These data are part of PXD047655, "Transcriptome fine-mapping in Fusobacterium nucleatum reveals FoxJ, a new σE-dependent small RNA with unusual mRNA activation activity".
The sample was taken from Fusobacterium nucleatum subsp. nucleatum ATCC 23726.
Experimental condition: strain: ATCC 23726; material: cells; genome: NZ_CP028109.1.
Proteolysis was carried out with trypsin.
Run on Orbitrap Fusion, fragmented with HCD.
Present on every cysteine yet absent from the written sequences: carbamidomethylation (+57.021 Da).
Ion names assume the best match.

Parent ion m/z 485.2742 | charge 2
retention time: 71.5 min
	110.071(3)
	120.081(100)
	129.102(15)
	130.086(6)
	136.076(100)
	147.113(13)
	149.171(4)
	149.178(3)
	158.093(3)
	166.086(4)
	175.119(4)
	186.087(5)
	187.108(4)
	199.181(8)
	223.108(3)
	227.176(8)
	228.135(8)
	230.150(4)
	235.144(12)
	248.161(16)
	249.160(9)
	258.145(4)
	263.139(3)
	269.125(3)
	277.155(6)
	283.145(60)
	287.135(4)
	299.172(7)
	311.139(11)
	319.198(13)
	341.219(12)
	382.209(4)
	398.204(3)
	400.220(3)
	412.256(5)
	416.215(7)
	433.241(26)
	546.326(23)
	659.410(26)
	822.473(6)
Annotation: 147.11 [y1]; 248.16 [y2]; 319.20 [y3]; 433.24 [y4]; 546.33 [y5]; 659.41 [y6]; 822.47 [y7]; 311.14 [b2]; 129.10 [y1-H2O]; 130.09 [y1-NH3]; 230.15 [y2-H2O]; 416.22 [y4-NH3]; 283.15 [a2]; 158.09 [int. NA-CO]; 186.09 [int. NA]; 199.18 [int. II-CO]; 227.18 [int. II]; 228.14 [int. IN]; 249.16 [int. YI-CO]; 269.13 [int. NAT-H2O]; 277.16 [int. YI]; 287.14 [int. NAT]; 299.17 [int. INA]; 341.22 [int. IIN]; 400.22 [int. INAT]; 412.26 [int. IINA]; 120.08 [imm. F]; 136.08 [imm. Y]
Possible peptides: {"FYIINATK": 0.99}
Formula: C47H72N10O12 | Mass error: +0.8 ppm | Bonds covered: 7 of 7 | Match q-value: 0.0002 | From protein: Pyruvate synthase (nifJ, D5RDA3) | Residues: 541-548 | Measured neutral mass: 968.534 Da | Residues the ladder does not order: none